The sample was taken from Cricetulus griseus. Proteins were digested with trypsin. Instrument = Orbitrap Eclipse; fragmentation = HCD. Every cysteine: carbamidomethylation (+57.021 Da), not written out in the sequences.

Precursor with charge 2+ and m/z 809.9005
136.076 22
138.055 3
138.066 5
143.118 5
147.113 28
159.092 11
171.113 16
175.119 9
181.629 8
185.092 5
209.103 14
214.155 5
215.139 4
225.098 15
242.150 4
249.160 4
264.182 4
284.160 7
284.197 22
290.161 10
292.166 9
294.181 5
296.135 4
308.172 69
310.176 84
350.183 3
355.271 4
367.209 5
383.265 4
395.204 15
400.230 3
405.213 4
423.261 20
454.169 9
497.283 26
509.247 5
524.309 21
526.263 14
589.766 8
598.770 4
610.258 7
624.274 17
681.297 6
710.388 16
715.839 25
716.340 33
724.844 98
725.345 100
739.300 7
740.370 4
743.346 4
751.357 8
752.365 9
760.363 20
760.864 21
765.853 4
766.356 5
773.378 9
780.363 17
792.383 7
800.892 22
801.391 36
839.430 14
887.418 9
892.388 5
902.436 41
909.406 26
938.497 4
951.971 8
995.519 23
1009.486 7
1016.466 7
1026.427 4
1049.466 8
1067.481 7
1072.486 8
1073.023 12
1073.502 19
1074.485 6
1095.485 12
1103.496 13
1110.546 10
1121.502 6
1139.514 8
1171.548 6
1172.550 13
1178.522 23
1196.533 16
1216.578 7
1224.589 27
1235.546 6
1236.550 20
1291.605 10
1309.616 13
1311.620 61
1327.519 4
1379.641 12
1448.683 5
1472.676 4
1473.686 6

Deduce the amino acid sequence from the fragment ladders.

The precursor ion (m/z 809.9005, charge 2+) has a neutral mass of 1617.786 Da.

y series, C-terminal end first, starting from the mass of water plus a proton (19.018):
y1 147.113: +128.095 = K
y2 310.176: +163.063 = Y
y3 423.261: +113.085 = L/I
y4 524.309: +101.048 = T
y5 710.388: +186.079 = W
y6 839.430: +129.042 = E
y7 938.497: +99.067 = V
y8 995.519: +57.022 = G
y9 1110.546: +115.027 = D
y10 1224.589: +114.043 = N
y11 1311.620: +87.031 = S
y12 1448.683: +137.063 = H
End of the y ladder to MH+: 170.11 = a gap that may be A + V, or G + L/I (this step gives no order)

b series, reading in from the N-terminus, initial value a proton (1.007):
b2 171.113: +170.106 = a gap that may be A + V, or G + L/I (this step gives no order)
b3 308.172: +137.059 = H
b4 395.204: +87.032 = S
b5 509.247: +114.043 = N
b6 624.274: +115.027 = D
b7 681.297: +57.023 = G
b8 780.363: +99.066 = V
b9 909.406: +129.043 = E
b10 1095.485: +186.079 = W
b11 1196.533: +101.048 = T
b12 1309.616: +113.083 = L/I
b13 1472.676: +163.060 = Y
Spacing between the final b ion and MH+ minus water: 128.11 = K

The steps fix (170.106 Da)HSNDGVEWTLYK, where a mass stands for residues that they leave open. Mass does not tell L from I, so L stands for either.

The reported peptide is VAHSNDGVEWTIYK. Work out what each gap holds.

Gap 170.106 -> VA (170.106)
The whole peptide comes to 1617.779 Da, against 1617.786 measured.

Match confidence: 99%
Fragment matches:
136.08 Y immonium
143.12 a2
147.11 y1
159.09 W immonium
171.11 b2
209.10 int AH
215.14 int TI
225.10 int HS
290.16 b3-H2O
292.17 y2-H2O
296.14 int AHS
308.17 b3
310.18 y2
367.21 a4
395.20 b4
423.26 y3
454.17 int HSND
509.25 b5
524.31 y4
589.77 b11-H2O(2+)
598.77 b11(2+)
624.27 b6
681.30 b7
710.39 y5
715.84 y12-H2O(2+)
716.34 y12-H2O(2+) isotope
724.84 y12(2+)
725.35 y12(2+) isotope
751.36 y13-H2O(2+)
752.37 a8
760.36 y13(2+)
760.86 y13(2+) isotope
780.36 b8
800.89 precursor-H2O(2+)
801.39 precursor-NH3(2+)
839.43 y6
909.41 b9
938.50 y7
995.52 y8
1095.49 b10
1110.55 y9
1178.52 b11-H2O
1196.53 b11
1224.59 y10
1291.61 b12-H2O
1309.62 b12
1311.62 y11
1448.68 y12
1472.68 b13
1473.69 b13 isotope